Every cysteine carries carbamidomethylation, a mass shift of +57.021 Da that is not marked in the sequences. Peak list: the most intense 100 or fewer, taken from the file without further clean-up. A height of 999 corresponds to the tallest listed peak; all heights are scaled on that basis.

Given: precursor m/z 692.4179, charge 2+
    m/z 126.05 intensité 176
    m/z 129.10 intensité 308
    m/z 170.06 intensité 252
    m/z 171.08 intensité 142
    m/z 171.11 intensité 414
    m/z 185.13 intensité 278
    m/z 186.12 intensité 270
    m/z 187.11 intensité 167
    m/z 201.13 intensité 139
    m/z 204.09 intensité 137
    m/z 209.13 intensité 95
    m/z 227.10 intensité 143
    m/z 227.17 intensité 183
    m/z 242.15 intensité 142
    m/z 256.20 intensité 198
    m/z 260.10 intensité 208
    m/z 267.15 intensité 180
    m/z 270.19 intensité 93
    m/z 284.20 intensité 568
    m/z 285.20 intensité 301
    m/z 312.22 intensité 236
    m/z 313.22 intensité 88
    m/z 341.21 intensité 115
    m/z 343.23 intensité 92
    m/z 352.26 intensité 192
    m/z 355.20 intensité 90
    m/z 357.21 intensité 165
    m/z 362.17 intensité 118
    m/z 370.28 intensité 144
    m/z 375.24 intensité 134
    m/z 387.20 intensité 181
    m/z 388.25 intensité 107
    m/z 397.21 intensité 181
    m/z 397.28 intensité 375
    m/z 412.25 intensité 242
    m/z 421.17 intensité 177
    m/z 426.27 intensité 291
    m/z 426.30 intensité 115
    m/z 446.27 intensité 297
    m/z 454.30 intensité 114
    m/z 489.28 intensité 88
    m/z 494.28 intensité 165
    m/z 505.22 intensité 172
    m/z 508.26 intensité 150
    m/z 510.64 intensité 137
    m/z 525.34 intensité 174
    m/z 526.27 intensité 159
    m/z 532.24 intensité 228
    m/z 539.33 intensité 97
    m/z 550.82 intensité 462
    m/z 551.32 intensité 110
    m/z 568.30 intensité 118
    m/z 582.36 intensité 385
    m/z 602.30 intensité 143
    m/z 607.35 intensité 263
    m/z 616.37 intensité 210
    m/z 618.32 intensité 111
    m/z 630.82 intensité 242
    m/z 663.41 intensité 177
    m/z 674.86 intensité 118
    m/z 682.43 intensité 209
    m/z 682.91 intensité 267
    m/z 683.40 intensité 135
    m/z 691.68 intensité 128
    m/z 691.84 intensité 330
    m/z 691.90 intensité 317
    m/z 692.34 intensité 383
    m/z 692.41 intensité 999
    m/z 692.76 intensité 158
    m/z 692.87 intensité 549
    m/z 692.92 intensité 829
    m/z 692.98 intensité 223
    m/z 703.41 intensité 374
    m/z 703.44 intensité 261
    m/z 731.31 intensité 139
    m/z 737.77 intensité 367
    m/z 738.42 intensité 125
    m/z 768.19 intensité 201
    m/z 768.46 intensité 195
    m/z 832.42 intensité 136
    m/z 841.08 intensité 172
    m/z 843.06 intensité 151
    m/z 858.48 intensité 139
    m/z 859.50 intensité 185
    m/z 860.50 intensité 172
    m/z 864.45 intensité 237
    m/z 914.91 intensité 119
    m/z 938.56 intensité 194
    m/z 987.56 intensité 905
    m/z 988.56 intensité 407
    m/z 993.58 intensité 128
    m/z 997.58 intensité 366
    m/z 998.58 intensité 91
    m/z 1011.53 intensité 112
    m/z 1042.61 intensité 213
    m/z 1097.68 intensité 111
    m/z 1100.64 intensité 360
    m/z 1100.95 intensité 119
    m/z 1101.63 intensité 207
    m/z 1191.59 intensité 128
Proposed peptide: VAIIGAGVSGLASIR
How sure: 99%
Mods: none
Formula: C61H110N18O18
Monoisotopic mass: 1382.8245 Da
Precursor error: -2.4 ppm
Bonds covered: 10 of 14
Protein: Flavin-containing monooxygenase 3 (FMO3, P31513)
Protein positions: 5-19
Precursor neutral mass: 1382.821 Da
Order not fixed by the main ion series: V1-A2, G10-L11, S13-R15
Annotation: b2 (171.11); IGA internal (242.15); a3 (256.20); y2-18 (270.19); b3 (284.20); y3 (375.24); b4 (397.28); a5 (426.30); y4 (446.27); b5 (454.30); y11^2 (494.28); b6 (525.34); y12^2 (550.82); y12^2 M+1 (551.32); b7 (582.36); y13^2 (607.35); y6 (616.37); b8-18 (663.41); p^2 (692.41); p^2 M+1 (692.92); y7 (703.41); b9 (768.46); y9 (859.50); y9 M+1 (860.50); b11 (938.56); y11 (987.56); y11 M+1 (988.56); y12 (1100.64)

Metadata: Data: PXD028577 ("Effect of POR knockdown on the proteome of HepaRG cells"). The biological material was derived from Homo sapiens. The sample: strain: HepaRG; material: differentiated HepaRG cells; genotype: vector control. Proteolysis: trypsin. Recorded on 6550 iFunnel Q-TOF LC/MS.